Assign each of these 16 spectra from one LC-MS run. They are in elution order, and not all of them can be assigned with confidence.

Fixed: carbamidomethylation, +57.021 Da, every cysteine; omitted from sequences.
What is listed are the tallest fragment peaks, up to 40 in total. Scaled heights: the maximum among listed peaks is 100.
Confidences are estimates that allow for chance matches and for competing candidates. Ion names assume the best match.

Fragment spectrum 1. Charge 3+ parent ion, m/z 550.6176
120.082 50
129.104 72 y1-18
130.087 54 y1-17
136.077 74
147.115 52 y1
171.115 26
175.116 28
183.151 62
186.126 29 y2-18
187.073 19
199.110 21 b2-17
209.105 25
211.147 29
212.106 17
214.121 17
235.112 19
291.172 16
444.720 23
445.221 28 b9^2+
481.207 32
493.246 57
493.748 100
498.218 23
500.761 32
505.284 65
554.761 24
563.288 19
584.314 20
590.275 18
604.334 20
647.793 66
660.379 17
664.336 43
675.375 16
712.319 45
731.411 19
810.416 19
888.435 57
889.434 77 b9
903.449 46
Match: KSLGSTEGESESRPGK selected as M+1
Confidence: 0.35
Other contenders: none close

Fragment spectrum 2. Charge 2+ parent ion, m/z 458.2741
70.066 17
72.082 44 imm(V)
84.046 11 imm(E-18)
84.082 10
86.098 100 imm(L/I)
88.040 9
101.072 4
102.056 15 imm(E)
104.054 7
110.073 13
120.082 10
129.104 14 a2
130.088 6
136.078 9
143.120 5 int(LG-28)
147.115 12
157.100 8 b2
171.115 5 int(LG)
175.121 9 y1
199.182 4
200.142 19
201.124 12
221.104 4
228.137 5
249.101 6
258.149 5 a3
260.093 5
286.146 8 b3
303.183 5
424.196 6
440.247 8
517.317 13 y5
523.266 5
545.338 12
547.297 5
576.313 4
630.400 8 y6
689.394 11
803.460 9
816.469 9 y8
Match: VGELGTALR
Confidence: 0.85
Other contenders: none close
Calculated mass: 914.5185 Da
Error: +16.5 ppm
Species: Homo sapiens

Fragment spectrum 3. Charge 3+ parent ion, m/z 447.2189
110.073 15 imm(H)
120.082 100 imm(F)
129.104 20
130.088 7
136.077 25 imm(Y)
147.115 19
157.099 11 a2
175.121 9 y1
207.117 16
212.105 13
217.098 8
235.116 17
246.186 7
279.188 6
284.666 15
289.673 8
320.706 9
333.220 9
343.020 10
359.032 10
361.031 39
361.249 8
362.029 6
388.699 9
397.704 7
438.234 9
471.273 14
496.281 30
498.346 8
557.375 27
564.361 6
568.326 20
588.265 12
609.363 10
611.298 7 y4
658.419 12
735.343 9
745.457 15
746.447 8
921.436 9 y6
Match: SPPHYFYWSR
Confidence: 0.35
Other contenders: none close

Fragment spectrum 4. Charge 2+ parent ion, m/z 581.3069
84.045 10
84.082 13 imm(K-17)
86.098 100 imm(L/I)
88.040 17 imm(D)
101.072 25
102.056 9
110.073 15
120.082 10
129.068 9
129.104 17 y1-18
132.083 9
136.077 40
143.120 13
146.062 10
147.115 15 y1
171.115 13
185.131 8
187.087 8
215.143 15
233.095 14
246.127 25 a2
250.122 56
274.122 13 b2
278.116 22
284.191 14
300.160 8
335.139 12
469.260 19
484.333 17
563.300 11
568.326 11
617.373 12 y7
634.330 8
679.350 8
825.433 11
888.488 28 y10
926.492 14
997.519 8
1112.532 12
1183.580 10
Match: SWGDVGVGGSLK
Confidence: 0.40
Other contenders: none close

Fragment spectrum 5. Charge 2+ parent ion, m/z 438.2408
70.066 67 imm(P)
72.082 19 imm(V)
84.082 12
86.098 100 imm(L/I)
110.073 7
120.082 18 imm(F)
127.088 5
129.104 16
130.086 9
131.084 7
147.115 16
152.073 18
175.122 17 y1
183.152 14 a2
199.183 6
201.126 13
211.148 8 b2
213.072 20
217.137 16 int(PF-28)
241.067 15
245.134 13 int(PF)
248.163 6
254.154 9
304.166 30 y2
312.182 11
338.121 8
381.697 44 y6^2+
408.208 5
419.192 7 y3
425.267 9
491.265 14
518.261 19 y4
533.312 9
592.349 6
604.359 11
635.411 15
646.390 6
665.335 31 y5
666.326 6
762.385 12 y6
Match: LPFVDER
Confidence: 0.99
Other contenders: none close
Calculated mass: 874.4549 Da
Error: +13.9 ppm
Species: Homo sapiens

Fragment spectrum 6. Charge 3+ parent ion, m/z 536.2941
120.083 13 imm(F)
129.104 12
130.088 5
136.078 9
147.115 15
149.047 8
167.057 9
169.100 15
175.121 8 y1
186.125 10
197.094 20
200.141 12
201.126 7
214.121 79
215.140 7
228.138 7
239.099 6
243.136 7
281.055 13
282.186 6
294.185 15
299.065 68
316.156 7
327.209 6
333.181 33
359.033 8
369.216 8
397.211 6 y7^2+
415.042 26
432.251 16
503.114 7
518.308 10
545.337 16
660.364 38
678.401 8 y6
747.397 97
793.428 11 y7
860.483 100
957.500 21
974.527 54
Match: EKQDTVIDGSFIVR
Confidence: 0.35
Other contenders: none close

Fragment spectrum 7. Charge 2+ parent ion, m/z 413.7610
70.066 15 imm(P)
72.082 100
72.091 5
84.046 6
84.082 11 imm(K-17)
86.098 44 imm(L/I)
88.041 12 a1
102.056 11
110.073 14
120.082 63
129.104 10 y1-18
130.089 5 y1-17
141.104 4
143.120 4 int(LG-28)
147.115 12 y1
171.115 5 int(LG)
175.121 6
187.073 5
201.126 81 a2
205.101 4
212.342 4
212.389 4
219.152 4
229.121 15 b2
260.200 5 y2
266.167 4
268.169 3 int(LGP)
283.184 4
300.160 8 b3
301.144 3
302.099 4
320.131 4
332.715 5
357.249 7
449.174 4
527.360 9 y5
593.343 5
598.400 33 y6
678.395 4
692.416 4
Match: DIALGPLK
Confidence: 0.98
Other contenders: none close
Calculated mass: 825.4960 Da
Error: +13.8 ppm
Species: Homo sapiens

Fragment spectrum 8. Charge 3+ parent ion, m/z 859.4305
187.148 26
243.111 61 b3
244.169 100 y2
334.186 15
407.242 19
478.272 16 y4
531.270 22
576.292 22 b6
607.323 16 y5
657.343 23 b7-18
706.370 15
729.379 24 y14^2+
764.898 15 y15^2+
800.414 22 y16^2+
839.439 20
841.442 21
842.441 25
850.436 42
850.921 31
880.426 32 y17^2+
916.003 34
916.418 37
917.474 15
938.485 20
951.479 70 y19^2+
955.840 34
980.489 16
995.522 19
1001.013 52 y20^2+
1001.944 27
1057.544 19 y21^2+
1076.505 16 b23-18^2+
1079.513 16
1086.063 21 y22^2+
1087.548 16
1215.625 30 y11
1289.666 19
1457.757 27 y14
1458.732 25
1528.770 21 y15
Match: GGQYGLVAACAAGGQGHAMIVEAYPK
Confidence: 0.90
Other contenders: none close
Calculated mass: 2575.2312 Da
Error: +14.9 ppm
Species: Homo sapiens

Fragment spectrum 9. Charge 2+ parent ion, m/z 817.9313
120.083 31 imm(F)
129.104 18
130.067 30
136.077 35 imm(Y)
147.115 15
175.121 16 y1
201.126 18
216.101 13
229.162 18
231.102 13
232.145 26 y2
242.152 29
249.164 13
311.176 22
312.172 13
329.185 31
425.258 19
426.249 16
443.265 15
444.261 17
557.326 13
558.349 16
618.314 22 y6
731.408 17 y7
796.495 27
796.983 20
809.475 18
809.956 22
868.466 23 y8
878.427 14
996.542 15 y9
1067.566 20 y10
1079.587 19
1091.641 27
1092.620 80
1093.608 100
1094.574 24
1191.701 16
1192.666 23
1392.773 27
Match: GLFSYAQHIASIDGR
Confidence: 0.99
Other contenders: none close
Calculated mass: 1633.8213 Da
Error: +16.4 ppm
Species: Homo sapiens

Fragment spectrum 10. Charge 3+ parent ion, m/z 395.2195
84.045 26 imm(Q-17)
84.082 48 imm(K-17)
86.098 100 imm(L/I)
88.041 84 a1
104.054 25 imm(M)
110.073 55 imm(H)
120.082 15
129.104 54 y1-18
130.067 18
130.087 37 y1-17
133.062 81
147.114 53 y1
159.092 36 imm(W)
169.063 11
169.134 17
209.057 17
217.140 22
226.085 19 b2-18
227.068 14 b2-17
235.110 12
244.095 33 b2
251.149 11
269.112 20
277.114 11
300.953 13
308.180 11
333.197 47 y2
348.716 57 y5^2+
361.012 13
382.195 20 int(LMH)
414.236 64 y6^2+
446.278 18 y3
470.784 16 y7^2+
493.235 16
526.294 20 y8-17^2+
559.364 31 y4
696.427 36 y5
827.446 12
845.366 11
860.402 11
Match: DQLMHLLWK
Confidence: 0.99
Other contenders: none close
Calculated mass: 1182.6219 Da
Error: +12.4 ppm
Species: Homo sapiens

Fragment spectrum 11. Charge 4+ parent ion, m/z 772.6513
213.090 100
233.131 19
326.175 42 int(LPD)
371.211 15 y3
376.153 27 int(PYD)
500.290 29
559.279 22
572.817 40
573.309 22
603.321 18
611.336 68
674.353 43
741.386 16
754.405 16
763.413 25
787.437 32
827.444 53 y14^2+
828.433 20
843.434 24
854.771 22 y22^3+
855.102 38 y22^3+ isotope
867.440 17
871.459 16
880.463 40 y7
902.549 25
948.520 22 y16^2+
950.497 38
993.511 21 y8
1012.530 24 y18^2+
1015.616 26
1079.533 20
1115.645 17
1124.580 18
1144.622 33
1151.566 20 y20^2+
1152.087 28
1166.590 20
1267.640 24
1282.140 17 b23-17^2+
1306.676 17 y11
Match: SLPDLPYDYGALEPHINAQIMQLHHSK
Confidence: 0.90
Other contenders: none close
Calculated mass: 3086.5284 Da
Error: +15.4 ppm
Species: Homo sapiens

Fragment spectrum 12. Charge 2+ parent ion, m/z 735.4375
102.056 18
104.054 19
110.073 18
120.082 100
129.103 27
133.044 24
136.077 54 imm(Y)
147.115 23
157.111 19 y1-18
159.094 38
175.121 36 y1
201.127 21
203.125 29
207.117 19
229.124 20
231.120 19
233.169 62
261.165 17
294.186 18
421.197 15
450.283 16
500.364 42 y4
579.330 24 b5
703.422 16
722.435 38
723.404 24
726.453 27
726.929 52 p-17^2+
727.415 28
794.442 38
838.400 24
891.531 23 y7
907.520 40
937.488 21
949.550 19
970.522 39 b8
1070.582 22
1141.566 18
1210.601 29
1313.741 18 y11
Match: RPPLDIYDVLIR
Confidence: 0.75
Other contenders: none close

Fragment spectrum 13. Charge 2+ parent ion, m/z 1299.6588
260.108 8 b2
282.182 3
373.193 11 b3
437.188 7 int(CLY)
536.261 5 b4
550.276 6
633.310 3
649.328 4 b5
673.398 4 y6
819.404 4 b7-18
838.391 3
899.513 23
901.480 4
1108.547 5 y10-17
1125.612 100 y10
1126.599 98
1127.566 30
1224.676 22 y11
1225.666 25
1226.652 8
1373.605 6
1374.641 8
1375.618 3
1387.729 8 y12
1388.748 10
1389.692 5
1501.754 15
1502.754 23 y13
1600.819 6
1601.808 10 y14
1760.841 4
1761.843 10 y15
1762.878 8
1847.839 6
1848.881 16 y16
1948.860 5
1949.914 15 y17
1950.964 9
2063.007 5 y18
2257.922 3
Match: VCLYLTSCVN[Deamidated]YVPEPENSALLR
Confidence: 0.98
Other contenders: none close
Calculated mass: 2597.2506 Da
Error: +20.2 ppm
Species: Homo sapiens

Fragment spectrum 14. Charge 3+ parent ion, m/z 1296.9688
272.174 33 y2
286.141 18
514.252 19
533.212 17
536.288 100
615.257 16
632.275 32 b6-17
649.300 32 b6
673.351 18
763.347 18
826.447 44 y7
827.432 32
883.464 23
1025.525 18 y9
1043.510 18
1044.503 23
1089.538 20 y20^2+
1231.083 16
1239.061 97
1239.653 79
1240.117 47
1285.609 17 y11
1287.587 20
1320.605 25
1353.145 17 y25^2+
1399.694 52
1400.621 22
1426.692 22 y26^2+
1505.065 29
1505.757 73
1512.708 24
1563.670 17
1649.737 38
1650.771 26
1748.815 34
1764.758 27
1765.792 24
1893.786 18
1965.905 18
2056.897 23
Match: NANSYVMVGTFN[Deamidated]LPSDGSAVDVHINMEQAPIQSEPR
Confidence: 0.20
Other contenders: NANSYVMVGTFNLPSDGSAVDVHINMEQAPIQSEPR selected as M+1 [0.20]; NANSYVMVGTFNLPSDGSAVDVHIN[Deamidated]MEQAPIQSEPR [0.15]

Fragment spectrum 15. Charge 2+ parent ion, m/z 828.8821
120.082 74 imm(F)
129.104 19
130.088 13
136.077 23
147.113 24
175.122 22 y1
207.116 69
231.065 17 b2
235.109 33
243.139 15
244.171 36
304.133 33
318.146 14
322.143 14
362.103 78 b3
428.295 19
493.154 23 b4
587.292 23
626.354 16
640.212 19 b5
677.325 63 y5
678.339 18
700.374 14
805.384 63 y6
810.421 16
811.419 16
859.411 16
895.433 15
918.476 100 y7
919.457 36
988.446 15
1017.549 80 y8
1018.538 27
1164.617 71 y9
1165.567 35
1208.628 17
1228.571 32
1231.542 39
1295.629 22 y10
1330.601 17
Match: DDMMFVLQGQWMR
Confidence: 0.99
Other contenders: none close
Calculated mass: 1655.7258 Da
Error: +14.4 ppm
Species: Homo sapiens

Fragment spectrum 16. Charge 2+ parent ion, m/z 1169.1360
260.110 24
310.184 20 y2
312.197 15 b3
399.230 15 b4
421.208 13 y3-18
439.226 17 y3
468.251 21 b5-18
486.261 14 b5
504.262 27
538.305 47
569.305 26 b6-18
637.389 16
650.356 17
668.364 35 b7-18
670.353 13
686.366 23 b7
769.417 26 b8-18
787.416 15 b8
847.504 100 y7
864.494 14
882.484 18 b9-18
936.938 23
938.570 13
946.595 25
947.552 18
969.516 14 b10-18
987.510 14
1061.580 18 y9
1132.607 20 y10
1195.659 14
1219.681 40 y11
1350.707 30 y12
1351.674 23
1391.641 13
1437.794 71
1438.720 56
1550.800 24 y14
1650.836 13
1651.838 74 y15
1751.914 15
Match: TPLSSTVTLSMSADVPLVVEYK
Confidence: 0.99
Other contenders: none close
Calculated mass: 2336.2185 Da
Error: +16.6 ppm
Species: Homo sapiens

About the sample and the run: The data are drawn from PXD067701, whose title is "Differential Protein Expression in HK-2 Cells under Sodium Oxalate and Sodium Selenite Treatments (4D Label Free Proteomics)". The biological material was derived from Homo sapiens. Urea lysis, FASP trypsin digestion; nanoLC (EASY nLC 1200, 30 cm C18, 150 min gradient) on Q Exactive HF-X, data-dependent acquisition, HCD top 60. Experimental condition: strain: HK-2; material: cells; treatment: sodium oxalate. Protein cleavage by trypsin. Ion dissociation was performed by HCD.